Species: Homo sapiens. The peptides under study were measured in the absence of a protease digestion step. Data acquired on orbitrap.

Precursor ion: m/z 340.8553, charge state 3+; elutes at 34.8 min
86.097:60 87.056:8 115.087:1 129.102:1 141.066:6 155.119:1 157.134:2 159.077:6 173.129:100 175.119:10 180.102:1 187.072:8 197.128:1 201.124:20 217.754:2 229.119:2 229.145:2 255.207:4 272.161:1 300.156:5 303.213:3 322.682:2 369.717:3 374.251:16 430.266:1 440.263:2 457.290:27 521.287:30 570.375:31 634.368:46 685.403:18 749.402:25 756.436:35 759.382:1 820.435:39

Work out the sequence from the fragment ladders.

For precursor m/z 340.8553 and charge 3+: neutral mass 1019.544 Da.

y ions, from the C-terminus, starting at water plus a proton (19.018):
y1 175.119: +156.101 = R
y2 303.213: +128.094 = K
y3 374.251: +71.038 = A
y4 521.287: +147.036 = M(+15.99)
y5 634.368: +113.081 = L/I
y6 749.402: +115.034 = D
y7 820.435: +71.033 = A
From the last y ion to the intact peptide (MH+): 200.12 = maybe L/I + S, or T + V; order not shown

Beginning at a proton (1.007), read the b ions from the N-terminus:
b2 201.124: +200.117 = maybe L/I + S, or T + V; order not shown
b3 272.161: +71.037 = A

From these steps alone: [200.117 Da]ADLM(ox)AKR. Leu and Ile weigh the same, so both are written L.

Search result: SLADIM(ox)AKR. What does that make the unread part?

SL weighs 200.116, for the gap of 200.117.
Its calculated mass is 1019.543 Da, and the precursor gives 1019.544.

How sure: confident
Fragment ions: {"a2": 173.129, "imm L/I": 86.097, "y5": 634.368, "y7": 820.435, "y7-64": 756.436, "y5-64": 570.375, "y4": 521.287, "y4-64": 457.290, "y6": 749.402, "b2": 201.124, "y6-64": 685.403, "y3": 374.251, "y1": 175.119, "int(AD)": 187.072, "int(AD-28)": 159.077, "int(LAD)": 300.156, "y2": 303.213, "int(DI)": 229.119, "b3": 272.161}